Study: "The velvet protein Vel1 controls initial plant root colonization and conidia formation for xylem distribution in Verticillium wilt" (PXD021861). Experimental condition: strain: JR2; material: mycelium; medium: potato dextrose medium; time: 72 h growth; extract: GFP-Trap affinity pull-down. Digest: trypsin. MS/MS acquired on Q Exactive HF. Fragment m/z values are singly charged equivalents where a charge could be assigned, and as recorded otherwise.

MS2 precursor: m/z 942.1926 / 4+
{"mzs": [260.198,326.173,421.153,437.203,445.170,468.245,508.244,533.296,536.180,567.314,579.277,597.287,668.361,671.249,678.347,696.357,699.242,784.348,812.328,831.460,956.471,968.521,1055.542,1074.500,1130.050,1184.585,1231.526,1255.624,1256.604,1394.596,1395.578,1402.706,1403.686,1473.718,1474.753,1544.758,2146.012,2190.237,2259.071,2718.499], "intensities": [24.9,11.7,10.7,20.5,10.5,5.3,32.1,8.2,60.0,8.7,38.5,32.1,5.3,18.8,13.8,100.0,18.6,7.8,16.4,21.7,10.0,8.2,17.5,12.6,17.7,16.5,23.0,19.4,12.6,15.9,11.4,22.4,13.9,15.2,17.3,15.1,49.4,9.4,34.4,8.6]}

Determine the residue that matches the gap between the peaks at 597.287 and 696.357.
Gap of 99.070 observed, consistent with residue mass 99.068 for valine (V).

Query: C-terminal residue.
Residue: lysine (K).

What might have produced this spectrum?
EPLDAAVPYC[+57.0215]DYIIGNETEAAAFAESHGLQSADLK, probability 0.99

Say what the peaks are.
y2 260.198
int(PLD) 326.173
int(PYC[+57.0215]) 421.153
b4-H2O 437.203
y13^3 468.245
b5-H2O 508.244
y5 533.296
int(PYC[+57.0215]D) 536.180
int(PLDAAV) 567.314
b6-H2O 579.277
b6 597.287
a7 668.361
b7-H2O 678.347
b7 696.357
int(PYC[+57.0215]DY) 699.242
int(PYC[+57.0215]DYI) 812.328
y8 831.460
b9 956.471
y9 968.521
y10 1055.542
y22^2 1130.050
y11 1184.585
b11 1231.526
y12 1255.624
b12 1394.596
y13 1402.706
y14 1473.718
y15 1544.758
y21 2146.012
y22 2259.071

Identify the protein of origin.
Adenosine kinase (BJF96_g1623, A0AA45AQI9), residues 205 to 239; the same sequence is also encoded elsewhere (other genes: 1).

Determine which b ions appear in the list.
b6, b7, b9, b11 and b12.

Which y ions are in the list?
y2, y5, y8, y9, y10, y11, y12, y13, y14, y15, y21 and y22.